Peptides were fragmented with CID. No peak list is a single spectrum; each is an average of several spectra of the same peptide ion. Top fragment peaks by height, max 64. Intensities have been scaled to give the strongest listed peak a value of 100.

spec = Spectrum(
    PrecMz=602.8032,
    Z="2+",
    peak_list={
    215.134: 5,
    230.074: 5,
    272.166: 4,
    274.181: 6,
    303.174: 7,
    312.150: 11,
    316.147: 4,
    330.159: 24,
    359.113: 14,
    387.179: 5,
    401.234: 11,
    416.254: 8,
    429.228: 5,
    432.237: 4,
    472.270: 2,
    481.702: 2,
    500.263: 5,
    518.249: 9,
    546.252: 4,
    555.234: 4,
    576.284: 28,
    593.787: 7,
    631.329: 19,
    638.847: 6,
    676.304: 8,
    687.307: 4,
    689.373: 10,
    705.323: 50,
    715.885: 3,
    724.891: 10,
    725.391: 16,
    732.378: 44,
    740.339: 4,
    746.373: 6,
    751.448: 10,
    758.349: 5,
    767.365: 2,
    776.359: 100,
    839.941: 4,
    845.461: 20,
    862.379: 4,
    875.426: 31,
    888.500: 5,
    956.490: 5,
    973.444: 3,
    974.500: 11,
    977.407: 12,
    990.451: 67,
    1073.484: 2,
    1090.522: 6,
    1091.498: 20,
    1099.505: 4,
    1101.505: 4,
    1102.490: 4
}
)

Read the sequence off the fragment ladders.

The precursor sits at m/z 602.8032 with charge 2+, so the neutral mass is 1203.592 Da.

y ions read from the C-terminal end; the starting point is water plus a proton (19.018):
y ion 303.174: +284.156 = a gap consistent with Q + R
y ion 416.254: +113.080 = L/I
y ion 576.284: +160.030 = a gap consistent with C + G
y ion 705.323: +129.039 = E
y ion 776.359: +71.036 = A
y ion 875.426: +99.067 = V
y ion 990.451: +115.025 = D
y ion 1091.498: +101.047 = T
Subtract the last y ion from the whole peptide (MH+): 113.10 = L/I

From the N-terminus, the b series, with one proton (1.007) as its origin:
b2 215.134: +214.127 = a gap consistent with L/I + T
b3 330.159: +115.025 = D
b4 429.228: +99.069 = V
b5 500.263: +71.035 = A
b ion 973.444: +473.181 = a stretch of undetermined residues
From the last b ion to the whole peptide (MH+, less water): 213.14 = a stretch of undetermined residues

Joining the ladders at b 973.444 and y 303.174: 71.01 = A

Combined: LTDVAE{160.030}LA{213.14}. These steps give only the mass of each gap. I and L are not distinguished.

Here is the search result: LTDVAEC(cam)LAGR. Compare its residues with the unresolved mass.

- C(cam): calculated 160.031, observed 160.030
- GR: calculated 213.123, observed 213.14
The peptide's calculated mass is 1203.592 Da.

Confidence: 99%
Fragment ions: 776.359 y7, 990.451 y9, 705.323 y6, 875.426 y8, 576.284 y5, 330.159 b3, 1091.498 y10, 401.234 a4, 312.150 b3-H2O, 416.254 y4, 593.787 precursor-H2O 2+, 303.174 y3, 500.263 b5, 215.134 b2, 387.179 int(TDVA), 429.228 b4, 758.349 y7-H2O, 687.307 y6-H2O, 316.147 int(TDV), 546.252 y10 2+, 973.444 b9, 472.270 a5, 1073.484 y10-H2O